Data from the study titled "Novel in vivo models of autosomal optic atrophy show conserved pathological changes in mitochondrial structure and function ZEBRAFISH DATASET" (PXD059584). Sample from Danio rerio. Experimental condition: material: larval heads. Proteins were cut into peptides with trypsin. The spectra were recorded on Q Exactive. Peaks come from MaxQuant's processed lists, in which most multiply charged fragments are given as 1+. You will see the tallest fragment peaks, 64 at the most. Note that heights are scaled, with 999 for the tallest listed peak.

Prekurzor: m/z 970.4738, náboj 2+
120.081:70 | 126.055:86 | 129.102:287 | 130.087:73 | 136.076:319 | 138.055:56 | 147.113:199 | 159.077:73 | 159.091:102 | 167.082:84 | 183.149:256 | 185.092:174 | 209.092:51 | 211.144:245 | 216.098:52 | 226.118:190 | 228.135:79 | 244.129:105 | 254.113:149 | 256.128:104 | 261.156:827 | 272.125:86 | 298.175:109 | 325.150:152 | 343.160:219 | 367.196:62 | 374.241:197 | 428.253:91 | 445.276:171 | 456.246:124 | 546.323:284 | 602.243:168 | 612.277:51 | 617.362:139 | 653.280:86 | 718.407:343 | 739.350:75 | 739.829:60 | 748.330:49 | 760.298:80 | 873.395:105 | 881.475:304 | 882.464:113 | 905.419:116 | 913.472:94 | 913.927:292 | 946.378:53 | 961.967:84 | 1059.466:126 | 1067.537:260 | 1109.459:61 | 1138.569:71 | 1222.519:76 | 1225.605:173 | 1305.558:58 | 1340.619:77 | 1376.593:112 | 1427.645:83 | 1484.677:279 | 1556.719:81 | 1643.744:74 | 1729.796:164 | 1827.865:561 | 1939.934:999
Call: IPSSAGSDSAWYTATAINK
Reliability: very strong, 99%
PTMs: none
Calculated monoisotopic mass: 1938.9323 Da
Intensity explained: 77%
Bond coverage: 15 of 18
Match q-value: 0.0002
Protein: Titin isoform X1 (ttn.1, A0AC58GHJ4)
Position in protein: 1042-1060
Observed mass: 1938.933 Da
Stretches of unproven order: S4-A5, G6-D8
Ion assignments:
precursor	1939.934
y2	261.156
y7	718.407
imm Y	136.076
y8	881.475
y18^2+	913.927
y1-H2O	129.102
y5	546.323
y14	1484.677
y9	1067.537
a2	183.149
b2	211.144
int(PSSA)	343.160
y1	147.113
y3	374.241
int(PS)	185.092
y11	1225.605
y4	445.276
y17	1729.796
int(PSS-H2O)	254.113
y6	617.362
b11	1059.466
b5	456.246
y18-NH3^2+	905.419
b14-H2O	1376.593
b3	298.175
b10	873.395
y2-NH3	244.129
imm W	159.091
y4-NH3	428.253
int(PSS)	272.125
precursor-NH3^2+	961.967
int(PS-H2O)	167.082
int(IN)	228.135
b12	1222.519
y1-NH3	130.087
int(SA)	159.077
y10	1138.569
b4-H2O	367.196
b13-H2O	1305.558
int(SAG)	216.098